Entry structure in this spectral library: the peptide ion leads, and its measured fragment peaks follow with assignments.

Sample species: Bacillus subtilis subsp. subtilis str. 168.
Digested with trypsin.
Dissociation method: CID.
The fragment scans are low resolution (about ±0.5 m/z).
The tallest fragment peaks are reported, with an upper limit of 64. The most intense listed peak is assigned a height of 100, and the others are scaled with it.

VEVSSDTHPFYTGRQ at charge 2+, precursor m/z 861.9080
360.21 12 y3
461.28 30 y4
528.18 10
553.78 12 y9 2+
617.35 12 b6
624.37 38 y5
627.32 17
646.21 9
655.04 25 y11 2+
689.49 12
698.56 49 y12 2+
700.45 11 b7-H2O
718.23 15
722.42 26
723.47 16
738.26 14
739.24 31
740.38 57
741.52 11
747.87 85 y13 2+
748.48 45
756.35 20
771.52 28 y6
789.10 54 b14 2+
797.81 24
798.48 13
803.70 11
808.80 9
809.45 19
812.67 21 y14 2+
819.49 15
823.62 11
827.45 65
828.45 20
829.31 13
831.25 12
834.65 14
835.51 11
837.39 83
838.50 33
839.76 25
840.84 10
843.35 32
844.23 63
845.06 12
850.49 13 y7-H2O
851.58 36
852.83 37 precursor-H2O 2+
868.52 100 y7
869.49 46 y7 13C
952.51 10 b9
1005.55 60 y8
1006.62 21 y8 13C
1099.55 34 b10
1100.58 9 b10 13C
1106.62 79 y9
1107.67 39 y9 13C
1221.67 25 y10
1222.70 11 y10 13C
1262.71 32 b11
1263.81 13 b11 13C
1308.67 18 y11
1395.86 16
1396.80 13
Est. probability: 99%

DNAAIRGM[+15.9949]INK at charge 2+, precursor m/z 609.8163
301.31 3
355.07 12 b4-NH3
359.51 6
360.28 3
372.25 2 b4
422.99 3
483.53 2
492.23 3
494.47 2
495.54 3
512.31 2
520.52 11
521.34 2
526.67 4
529.15 2
535.92 6
536.90 5
542.42 7
543.49 4
544.81 4
545.57 3
551.40 12
552.49 22 y10 2+
557.14 5
558.17 5
559.04 3
565.14 3
566.34 4
569.19 9
570.01 4
571.06 4
573.20 2
574.40 15
575.21 6
578.04 100 y5
578.82 4
583.20 3
585.60 2
586.57 4
587.66 5
588.51 4
589.27 4
591.47 14
592.50 11
593.60 5
594.75 9
597.27 5
598.06 8
600.16 29
601.07 26
601.88 4
641.49 2 b6
717.56 3
757.46 6
784.79 2
787.56 2
844.59 3
845.57 3
894.56 2
943.60 3
958.70 4
959.66 3
1072.63 5 b10
1073.70 3 b10 13C
Est. probability: 99%

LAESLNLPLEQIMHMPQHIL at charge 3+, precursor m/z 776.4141
496.46 4
514.35 5 b5
539.36 6
607.44 4 y5
610.52 3
611.43 5
628.47 4 b6
672.06 9
689.17 7
695.62 4
706.52 4
709.31 6
715.71 6
723.64 4
724.56 6
726.90 5
728.75 12
729.47 4
732.65 6
733.44 13
738.37 7 y6
739.24 6
741.59 8 b7
742.60 5 b7 13C
746.16 3
749.17 3
749.97 3
758.53 6
759.64 6
761.67 5
762.33 5
763.33 3
764.43 6
765.38 5
785.51 9
794.22 64 y13 2+
795.10 9
809.61 4
828.63 3
842.22 9
843.70 9
850.78 27 y14 2+
851.59 6
872.71 5
898.36 4
899.30 5
907.81 100 y15 2+
908.60 16
938.68 3
964.34 22 y16 2+
965.16 10
980.93 5
981.77 4
998.98 6
1006.66 8 y8
1007.86 59 y17 2+
1008.72 19
1042.67 3
1063.48 15
1064.29 5
1072.44 63 y18 2+
1073.22 17
1108.02 16 y19 2+
1108.76 5
Est. probability: 99%